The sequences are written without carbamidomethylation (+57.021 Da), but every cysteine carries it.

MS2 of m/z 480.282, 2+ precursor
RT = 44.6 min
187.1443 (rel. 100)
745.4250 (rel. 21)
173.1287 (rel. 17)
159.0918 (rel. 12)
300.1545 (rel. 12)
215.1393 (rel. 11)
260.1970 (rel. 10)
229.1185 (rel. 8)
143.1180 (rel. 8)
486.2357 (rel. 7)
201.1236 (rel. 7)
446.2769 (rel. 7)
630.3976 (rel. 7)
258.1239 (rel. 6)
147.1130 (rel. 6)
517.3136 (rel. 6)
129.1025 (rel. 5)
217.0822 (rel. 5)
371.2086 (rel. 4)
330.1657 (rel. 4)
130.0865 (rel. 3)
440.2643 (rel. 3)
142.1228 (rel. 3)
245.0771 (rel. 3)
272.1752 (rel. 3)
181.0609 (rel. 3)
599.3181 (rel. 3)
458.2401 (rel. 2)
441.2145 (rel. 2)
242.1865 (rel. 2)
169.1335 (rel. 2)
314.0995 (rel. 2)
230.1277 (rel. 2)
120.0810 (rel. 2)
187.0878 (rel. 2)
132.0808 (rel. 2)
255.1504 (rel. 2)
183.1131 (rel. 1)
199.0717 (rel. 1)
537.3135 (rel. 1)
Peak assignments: 147.11 = y1, 260.20 = y2, 446.28 = y3, 517.31 = y4, 630.40 = y5, 745.43 = y6, 215.14 = b2, 330.17 = b3, 129.10 = y1-H2O, 130.09 = y1-NH3, 242.19 = y2-H2O, 187.14 = a2, 201.12 = int. LD-CO, 229.12 = int. LD, 230.13 = int. AW-CO, 258.12 = int. AW, 300.15 = int. DLA, 371.21 = int. LAW, 486.24 = int. DLAW, 159.09 = Imm-W
Call: TLDLAWLK
Probability correct: 99%
Chemical formula: C46H74N10O12 | Intensity explained: 79% | Protein: Plexin-A4 (PLXNA4, Q9HCM2) | Residues: 380-387 | Residues the ladder does not order: T1-L2

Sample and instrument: The sample originates from Homo sapiens. The spectra were recorded with HCD fragmentation.